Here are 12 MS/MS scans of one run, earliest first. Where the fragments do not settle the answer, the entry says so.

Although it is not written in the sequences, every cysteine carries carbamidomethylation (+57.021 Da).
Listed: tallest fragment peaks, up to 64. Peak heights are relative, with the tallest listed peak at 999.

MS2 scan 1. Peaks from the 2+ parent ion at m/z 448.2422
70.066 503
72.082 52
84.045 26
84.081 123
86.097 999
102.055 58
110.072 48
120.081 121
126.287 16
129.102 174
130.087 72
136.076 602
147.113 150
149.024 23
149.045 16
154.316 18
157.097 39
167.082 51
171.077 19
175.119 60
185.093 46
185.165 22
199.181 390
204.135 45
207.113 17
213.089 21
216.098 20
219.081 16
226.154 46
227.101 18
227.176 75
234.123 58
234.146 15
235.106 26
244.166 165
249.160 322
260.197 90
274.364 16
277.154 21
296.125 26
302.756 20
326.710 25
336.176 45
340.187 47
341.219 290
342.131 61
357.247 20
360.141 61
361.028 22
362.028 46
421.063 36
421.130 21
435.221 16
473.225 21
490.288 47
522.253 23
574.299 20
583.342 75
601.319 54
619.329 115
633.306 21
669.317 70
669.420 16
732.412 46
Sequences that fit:
* YIETEIK | 95%
Matched intensity: 52%
Protein match: V-type proton ATPase subunit a (Vha100-2, Q9VE75)
Labelled peaks: 84.045 [imm E-H2O]; 84.081 [imm K-NH3]; 86.097 [imm L/I]; 102.055 [imm E]; 129.102 [y1-H2O]; 130.087 [y1-NH3]; 136.076 [imm Y]; 147.113 [y1]; 249.160 [a2]; 260.197 [y2]; 277.154 [b2]; 342.131 [internal ETE-H2O]; 360.141 [internal ETE]; 473.225 [internal IETE]; 490.288 [y4]; 601.319 [y5-H2O]; 619.329 [y5]; 732.412 [y6]

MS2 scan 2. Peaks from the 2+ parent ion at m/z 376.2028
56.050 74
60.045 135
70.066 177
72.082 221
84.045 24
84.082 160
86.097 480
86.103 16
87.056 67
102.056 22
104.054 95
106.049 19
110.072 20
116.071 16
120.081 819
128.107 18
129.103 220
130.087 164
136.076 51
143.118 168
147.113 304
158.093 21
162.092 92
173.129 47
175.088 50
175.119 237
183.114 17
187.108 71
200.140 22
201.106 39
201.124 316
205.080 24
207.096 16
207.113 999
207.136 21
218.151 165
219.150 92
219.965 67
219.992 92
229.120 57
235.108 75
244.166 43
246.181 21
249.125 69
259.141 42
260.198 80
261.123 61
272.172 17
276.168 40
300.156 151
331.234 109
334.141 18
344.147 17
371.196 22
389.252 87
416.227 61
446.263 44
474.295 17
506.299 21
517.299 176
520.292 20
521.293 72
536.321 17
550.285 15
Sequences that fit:
* SFADLAK | 98%
Matched intensity: 63%
Protein match: Stretchin-Mlck, isoform U (Strn-Mlck, A0A0B4KG35)
Labelled peaks: 60.045 [a1]; 84.082 [imm K-NH3]; 86.097 [imm L/I]; 120.081 [imm F]; 129.103 [y1-H2O]; 130.087 [y1-NH3]; 147.113 [y1]; 200.140 [y2-H2O]; 201.124 [y2-NH3]; 207.113 [a2]; 218.151 [y2]; 229.120 [internal DL]; 235.108 [b2]; 300.156 [internal ADL]; 331.234 [y3]; 334.141 [internal FAD]; 371.196 [internal ADLA]; 446.263 [y4]; 517.299 [y5]

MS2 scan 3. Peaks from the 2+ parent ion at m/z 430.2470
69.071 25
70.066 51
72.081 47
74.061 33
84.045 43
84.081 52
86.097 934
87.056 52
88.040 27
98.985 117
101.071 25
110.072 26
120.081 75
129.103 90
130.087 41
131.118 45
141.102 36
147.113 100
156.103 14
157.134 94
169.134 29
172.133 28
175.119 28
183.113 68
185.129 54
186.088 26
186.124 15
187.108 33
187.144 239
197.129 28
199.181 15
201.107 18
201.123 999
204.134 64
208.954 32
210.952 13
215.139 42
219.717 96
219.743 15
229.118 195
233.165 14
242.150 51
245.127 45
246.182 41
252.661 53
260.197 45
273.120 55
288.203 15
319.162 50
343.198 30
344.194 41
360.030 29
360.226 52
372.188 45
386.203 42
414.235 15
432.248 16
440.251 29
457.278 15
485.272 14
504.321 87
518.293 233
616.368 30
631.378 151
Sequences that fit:
* DLLSANVK | 95%
Matched intensity: 63%
Protein match: Malate dehydrogenase (Mdh1, Q8MQS7)
Labelled peaks: 72.081 [imm V]; 84.081 [imm K-NH3]; 86.097 [imm L/I]; 87.056 [imm N]; 88.040 [a1]; 129.103 [y1-H2O]; 130.087 [y1-NH3]; 147.113 [y1]; 186.088 [internal AN]; 201.123 [a2]; 229.118 [b2]; 246.182 [y2]; 273.120 [internal SAN]; 343.198 [y3-NH3]; 360.226 [y3]; 372.188 [internal SANV]; 386.203 [internal LSAN]; 414.235 [y4-NH3]; 518.293 [y5]; 631.378 [y6]

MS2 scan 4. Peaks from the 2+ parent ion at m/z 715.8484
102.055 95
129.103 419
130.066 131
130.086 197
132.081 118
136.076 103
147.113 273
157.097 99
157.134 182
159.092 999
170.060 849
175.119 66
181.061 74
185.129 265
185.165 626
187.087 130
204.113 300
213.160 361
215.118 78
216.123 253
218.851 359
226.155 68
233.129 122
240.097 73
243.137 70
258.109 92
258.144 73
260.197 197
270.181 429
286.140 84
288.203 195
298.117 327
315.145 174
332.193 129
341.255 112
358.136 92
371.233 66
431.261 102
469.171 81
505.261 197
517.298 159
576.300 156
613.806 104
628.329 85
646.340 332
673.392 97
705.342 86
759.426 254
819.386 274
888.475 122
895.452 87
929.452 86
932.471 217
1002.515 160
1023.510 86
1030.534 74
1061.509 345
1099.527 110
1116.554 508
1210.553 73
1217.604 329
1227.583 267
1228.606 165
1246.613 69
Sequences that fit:
* WQNNEIEQEIK | 99%
Matched intensity: 38%
Labelled peaks: 102.055 [imm E]; 129.103 [y1-H2O]; 130.086 [y1-NH3]; 147.113 [y1]; 159.092 [imm W]; 260.197 [y2]; 298.117 [b2-NH3]; 315.145 [b2]; 358.136 [internal NNE]; 371.233 [y3-H2O]; 517.298 [y4]; 613.806 [y10-H2O++]; 628.329 [y5-H2O]; 646.340 [y5]; 759.426 [y6]; 888.475 [y7]; 1002.515 [y8]; 1099.527 [y9-NH3]; 1116.554 [y9]; 1227.583 [y10-NH3]

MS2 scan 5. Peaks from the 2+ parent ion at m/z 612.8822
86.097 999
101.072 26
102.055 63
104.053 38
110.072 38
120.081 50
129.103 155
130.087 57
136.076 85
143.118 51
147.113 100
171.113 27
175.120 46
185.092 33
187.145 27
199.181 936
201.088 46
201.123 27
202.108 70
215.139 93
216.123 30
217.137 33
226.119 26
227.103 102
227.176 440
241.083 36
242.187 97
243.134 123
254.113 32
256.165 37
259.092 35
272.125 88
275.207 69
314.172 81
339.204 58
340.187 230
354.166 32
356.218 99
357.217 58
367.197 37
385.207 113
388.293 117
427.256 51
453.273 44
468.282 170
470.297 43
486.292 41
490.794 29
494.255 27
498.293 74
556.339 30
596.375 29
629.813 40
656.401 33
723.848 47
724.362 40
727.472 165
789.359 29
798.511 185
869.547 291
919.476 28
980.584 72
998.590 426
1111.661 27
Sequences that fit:
* LLEAAIPELKK | 99%
Matched intensity: 83%
Protein match: Malate dehydrogenase, mitochondrial (Mdh2, Q9VEB1)
Labelled peaks: 86.097 [imm L/I]; 102.055 [imm E]; 129.103 [y1-H2O]; 130.087 [y1-NH3]; 147.113 [y1]; 199.181 [a2]; 201.088 [internal EA]; 215.139 [internal LE-CO]; 227.103 [internal PE]; 227.176 [b2]; 242.187 [internal LK]; 243.134 [internal LE]; 254.113 [internal EAA-H2O]; 256.165 [internal AAI]; 272.125 [internal EAA]; 275.207 [y2]; 314.172 [internal LEA]; 340.187 [internal IPE]; 356.218 [b3]; 385.207 [internal LEAA]; 388.293 [y3]; 427.256 [b4]; 453.273 [internal IPEL]; 468.282 [internal PELK]; 470.297 [a5]; 490.794 [y9-H2O++]; 498.293 [b5]; 556.339 [y10++]; 596.375 [y5-H2O]; 727.472 [y6]; 798.511 [y7]; 869.547 [y8]; 980.584 [y9-H2O]; 998.590 [y9]

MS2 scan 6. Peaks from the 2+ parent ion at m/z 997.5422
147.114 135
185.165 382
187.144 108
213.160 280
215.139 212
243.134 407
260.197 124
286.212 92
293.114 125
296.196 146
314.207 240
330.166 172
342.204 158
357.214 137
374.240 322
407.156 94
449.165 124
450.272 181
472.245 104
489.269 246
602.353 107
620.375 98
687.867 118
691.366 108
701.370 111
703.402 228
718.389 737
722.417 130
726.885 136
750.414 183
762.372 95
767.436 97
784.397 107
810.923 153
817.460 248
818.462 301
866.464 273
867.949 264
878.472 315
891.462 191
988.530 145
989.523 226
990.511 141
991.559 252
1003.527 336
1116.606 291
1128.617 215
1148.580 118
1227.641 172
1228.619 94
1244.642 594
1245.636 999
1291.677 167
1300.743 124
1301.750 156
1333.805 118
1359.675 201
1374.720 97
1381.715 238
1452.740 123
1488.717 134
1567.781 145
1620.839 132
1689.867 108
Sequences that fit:
* VITLDAHQLHYTIDNLK | 99%
Matched intensity: 55%
Protein match: Titin (sls, Q9I7U4)
Labelled peaks: 147.114 [y1]; 185.165 [a2]; 187.144 [internal IT-CO]; 213.160 [b2]; 215.139 [internal IT]; 260.197 [y2]; 286.212 [a3]; 296.196 [b3-H2O]; 314.207 [b3]; 330.166 [internal TLD]; 357.214 [y3-NH3]; 374.240 [y3]; 472.245 [y4-NH3]; 489.269 [y4]; 602.353 [y5]; 687.867 [b12-H2O++]; 691.366 [y11++]; 703.402 [y6]; 722.417 [a7]; 726.885 [y12++]; 750.414 [b7]; 784.397 [y13++]; 810.923 [b14++]; 866.464 [y7]; 867.949 [b15++]; 878.472 [b8]; 891.462 [y15++]; 988.530 [prec-H2O++]; 991.559 [b9]; 1003.527 [y8]; 1116.606 [y9]; 1128.617 [b10]; 1227.641 [y10-NH3]; 1291.677 [b11]; 1374.720 [b12-H2O]; 1381.715 [y11]; 1567.781 [y13]; 1620.839 [b14]

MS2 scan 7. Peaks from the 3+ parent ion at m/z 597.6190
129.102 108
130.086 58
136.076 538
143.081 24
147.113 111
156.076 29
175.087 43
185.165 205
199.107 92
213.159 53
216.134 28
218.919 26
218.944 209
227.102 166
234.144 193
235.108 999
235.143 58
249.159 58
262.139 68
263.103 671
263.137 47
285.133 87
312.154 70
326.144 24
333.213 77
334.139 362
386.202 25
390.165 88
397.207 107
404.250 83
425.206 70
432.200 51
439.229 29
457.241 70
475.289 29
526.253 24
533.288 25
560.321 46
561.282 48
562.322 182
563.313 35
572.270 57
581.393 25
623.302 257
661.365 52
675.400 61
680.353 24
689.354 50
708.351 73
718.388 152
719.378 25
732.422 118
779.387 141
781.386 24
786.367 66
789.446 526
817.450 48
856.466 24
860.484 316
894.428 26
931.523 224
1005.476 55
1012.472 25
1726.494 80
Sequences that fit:
* YLFHFAPEYPEYSK | 99%
Matched intensity: 29%
Protein match: Probable cytochrome P450 4e1 (Cyp4e1, Q9V4T5)
Labelled peaks: 129.102 [y1-H2O]; 130.086 [y1-NH3]; 136.076 [imm Y]; 147.113 [y1]; 199.107 [y3++]; 216.134 [y2-H2O]; 234.144 [y2]; 249.159 [a2]; 312.154 [y5++]; 390.165 [internal PEY]; 397.207 [y3]; 432.200 [internal FHF]; 526.253 [y4]; 533.288 [a4]; 561.282 [b4]; 623.302 [y5]; 680.353 [a5]; 708.351 [b5]; 779.387 [b6]; 786.367 [y6]; 1005.476 [b8]
Probable second peptide in the scan: DFAAGGISAAVSK/2 at m/z 597.31, with 263.103 [b2]; 333.213 [y3]; 334.139 [b3]; 404.250 [y4]; 475.289 [y5]; 562.322 [y6]; 675.400 [y7]; 732.422 [y8]; 789.446 [y9]; 860.484 [y10]; 931.523 [y11]

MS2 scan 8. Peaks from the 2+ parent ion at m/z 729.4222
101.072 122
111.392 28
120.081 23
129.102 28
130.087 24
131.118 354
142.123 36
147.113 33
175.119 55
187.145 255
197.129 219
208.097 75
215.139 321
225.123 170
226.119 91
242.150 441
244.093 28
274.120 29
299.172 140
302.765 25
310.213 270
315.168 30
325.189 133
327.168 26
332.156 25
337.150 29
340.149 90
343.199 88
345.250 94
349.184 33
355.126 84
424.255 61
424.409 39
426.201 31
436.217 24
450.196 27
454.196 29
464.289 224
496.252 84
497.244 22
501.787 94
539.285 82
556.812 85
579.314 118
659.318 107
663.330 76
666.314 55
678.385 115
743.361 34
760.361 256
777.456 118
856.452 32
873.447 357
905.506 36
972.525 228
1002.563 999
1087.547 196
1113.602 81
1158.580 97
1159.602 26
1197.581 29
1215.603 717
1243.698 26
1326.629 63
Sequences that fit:
* ITLQPQVVDGFLK | 99%
Matched intensity: 45%
Protein match: LD37516p (Dmel\CG11771, Q9VC06)
Labelled peaks: 101.072 [imm Q]; 120.081 [imm F]; 129.102 [y1-H2O]; 130.087 [y1-NH3]; 147.113 [y1]; 187.145 [a2]; 197.129 [b2-H2O]; 215.139 [b2]; 310.213 [b3-H2O]; 325.189 [internal PQV]; 343.199 [internal TLQ]; 424.255 [internal PQVV]; 464.289 [y4]; 501.787 [y9++]; 539.285 [internal PQVVD]; 556.812 [y10-H2O++]; 579.314 [y5]; 678.385 [y6]; 777.456 [y7]; 905.506 [y8]; 1002.563 [y9]; 1113.602 [y10-NH3]; 1243.698 [y11]
Probable second peptide in the scan: LQGADVLTYFSSR/2 at m/z 728.88, with 175.119 [y1]; 242.150 [b2]; 299.172 [b3]; 349.184 [y3]; 496.252 [y4]; 659.318 [y5]; 760.361 [y6]; 873.447 [y7]; 1087.547 [y9]; 1158.580 [y10]; 1215.603 [y11]

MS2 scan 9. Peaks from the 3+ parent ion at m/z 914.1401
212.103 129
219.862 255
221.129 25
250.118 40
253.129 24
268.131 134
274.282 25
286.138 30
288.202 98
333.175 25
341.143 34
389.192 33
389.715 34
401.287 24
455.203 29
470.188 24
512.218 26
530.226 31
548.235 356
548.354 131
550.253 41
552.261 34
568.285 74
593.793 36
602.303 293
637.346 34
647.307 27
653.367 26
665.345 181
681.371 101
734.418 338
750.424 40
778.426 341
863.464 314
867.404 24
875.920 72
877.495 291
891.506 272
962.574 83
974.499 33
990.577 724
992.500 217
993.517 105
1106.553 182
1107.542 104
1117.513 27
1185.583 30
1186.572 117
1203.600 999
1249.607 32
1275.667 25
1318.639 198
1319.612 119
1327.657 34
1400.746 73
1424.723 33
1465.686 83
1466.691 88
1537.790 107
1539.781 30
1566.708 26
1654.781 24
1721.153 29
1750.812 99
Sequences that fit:
* LPPGHYLIVPSTFDPNEEGEFIIR | 99%
Matched intensity: 80%
Labelled peaks: 212.103 [internal PN]; 268.131 [internal PST-H2O]; 286.138 [internal PST]; 288.202 [y2]; 333.175 [b6++]; 341.143 [internal PNE]; 389.192 [internal PPGH]; 389.715 [b7++]; 401.287 [y3]; 455.203 [internal PGHY]; 470.188 [internal PNEE]; 548.235 [internal PSTFD]; 548.354 [y4]; 568.285 [internal PGHYL]; 593.793 [y10-NH3++]; 602.303 [y10++]; 637.346 [a6]; 665.345 [b6]; 681.371 [internal PGHYLI]; 734.418 [y6]; 750.424 [a7]; 778.426 [b7]; 863.464 [y7]; 867.404 [y15-NH3++]; 875.920 [y15++]; 891.506 [b8]; 962.574 [a9]; 974.499 [y8-H2O]; 990.577 [b9]; 992.500 [y8]; 1106.553 [y9]; 1185.583 [y10-H2O]; 1186.572 [y10-NH3]; 1203.600 [y10]; 1318.639 [y11]; 1465.686 [y12]; 1466.691 [y12 isotope]; 1537.790 [b14]; 1750.812 [y15]

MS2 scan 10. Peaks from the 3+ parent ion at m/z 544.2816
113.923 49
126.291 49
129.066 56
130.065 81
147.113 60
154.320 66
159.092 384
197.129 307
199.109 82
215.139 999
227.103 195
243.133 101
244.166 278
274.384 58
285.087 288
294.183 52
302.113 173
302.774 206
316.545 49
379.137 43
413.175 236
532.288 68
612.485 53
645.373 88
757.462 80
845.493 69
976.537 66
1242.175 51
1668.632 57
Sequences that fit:
* ELPEWMTVLTHFK | 99%
Matched intensity: 50%
Protein match: RE22711p (jef, Q8SX39)
Labelled peaks: 147.113 [y1]; 159.092 [imm W]; 199.109 [internal PE-CO]; 215.139 [a2]; 227.103 [internal PE]; 243.133 [b2]; 294.183 [y2]; 532.288 [y4]; 645.373 [y5]; 845.493 [y7]; 976.537 [y8]

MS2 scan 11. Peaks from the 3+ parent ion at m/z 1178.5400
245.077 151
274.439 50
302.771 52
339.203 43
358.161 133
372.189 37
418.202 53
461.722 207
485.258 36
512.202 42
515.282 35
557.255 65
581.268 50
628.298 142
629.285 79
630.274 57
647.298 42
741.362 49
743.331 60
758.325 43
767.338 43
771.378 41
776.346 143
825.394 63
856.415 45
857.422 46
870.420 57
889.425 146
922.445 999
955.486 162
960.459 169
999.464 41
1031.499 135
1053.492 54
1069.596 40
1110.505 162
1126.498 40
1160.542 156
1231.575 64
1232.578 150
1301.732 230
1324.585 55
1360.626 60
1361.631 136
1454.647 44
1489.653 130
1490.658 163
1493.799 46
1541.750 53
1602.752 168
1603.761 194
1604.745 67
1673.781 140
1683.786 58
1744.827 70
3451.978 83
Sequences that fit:
* EIEHYALVGDQLDWTFVEM(+15.99)MGMPPFYNER | 55%
* EIEHYALVGDQLDWTFVEMM(+15.99)GMPPFYNER | 35%
Positional isomers that this scan does not fully resolve.
Labelled peaks, assuming the first: 418.202 [y3]; 461.722 [y7++]; 581.268 [y4]; 628.298 [b11++]; 743.331 [b6]; 825.394 [y6]; 856.415 [b7]; 857.422 [b7 isotope]; 922.445 [y7]; 955.486 [b8]; 1053.492 [y8]; 1110.505 [y9]; 1324.585 [y11-CH4SO]

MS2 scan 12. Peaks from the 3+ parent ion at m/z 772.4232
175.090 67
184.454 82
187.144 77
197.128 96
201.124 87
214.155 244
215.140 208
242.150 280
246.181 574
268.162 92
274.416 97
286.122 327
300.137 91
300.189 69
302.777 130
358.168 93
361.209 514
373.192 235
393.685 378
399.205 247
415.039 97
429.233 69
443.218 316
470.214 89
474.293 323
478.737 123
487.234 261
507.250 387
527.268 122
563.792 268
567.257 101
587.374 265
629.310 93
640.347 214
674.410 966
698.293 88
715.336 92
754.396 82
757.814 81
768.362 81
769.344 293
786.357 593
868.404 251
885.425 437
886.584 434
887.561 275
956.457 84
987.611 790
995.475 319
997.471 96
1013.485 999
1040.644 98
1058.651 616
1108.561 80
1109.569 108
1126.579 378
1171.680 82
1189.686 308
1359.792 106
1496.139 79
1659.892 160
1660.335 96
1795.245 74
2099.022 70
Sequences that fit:
* QLMNPMAVAGLMATLVSLLDVK | 99%
Matched intensity: 72%
Protein match: 26S proteasome non-ATPase regulatory subunit 2 (Rpn1, Q9VW54)
Labelled peaks: 187.144 [internal TL-CO]; 197.128 [internal TL-H2O]; 201.124 [internal SL]; 214.155 [a2]; 215.140 [internal TL]; 242.150 [b2]; 246.181 [y2]; 300.137 [internal PMA]; 300.189 [internal LVS]; 361.209 [y3]; 373.192 [b3]; 399.205 [internal PMAV]; 429.233 [internal SLLD]; 470.214 [b4-NH3]; 474.293 [y4]; 487.234 [b4]; 527.268 [internal PMAVAG]; 567.257 [b5-NH3]; 587.374 [y5]; 674.410 [y6]; 698.293 [b6-NH3]; 715.336 [b6]; 768.362 [b7-H2O]; 769.344 [b7-NH3]; 786.357 [b7]; 868.404 [b8-NH3]; 885.425 [b8]; 956.457 [b9]; 987.611 [y9]; 995.475 [b10-H2O]; 1013.485 [b10]; 1040.644 [y10-H2O]; 1058.651 [y10]; 1108.561 [b11-H2O]; 1109.569 [b11-H2O isotope]; 1126.579 [b11]; 1171.680 [y11-H2O]; 1189.686 [y11]; 1359.792 [y13]

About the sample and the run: Sample origin: Drosophila melanogaster. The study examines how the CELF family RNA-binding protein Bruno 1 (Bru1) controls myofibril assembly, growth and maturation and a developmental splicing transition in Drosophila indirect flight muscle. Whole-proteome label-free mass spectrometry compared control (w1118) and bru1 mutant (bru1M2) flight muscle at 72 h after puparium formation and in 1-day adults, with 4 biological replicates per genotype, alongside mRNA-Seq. Recorded for this sample: material: flight muscle. Protease for the digest: trypsin. Mass spectrometer Q Exactive HF, fragmentation HCD.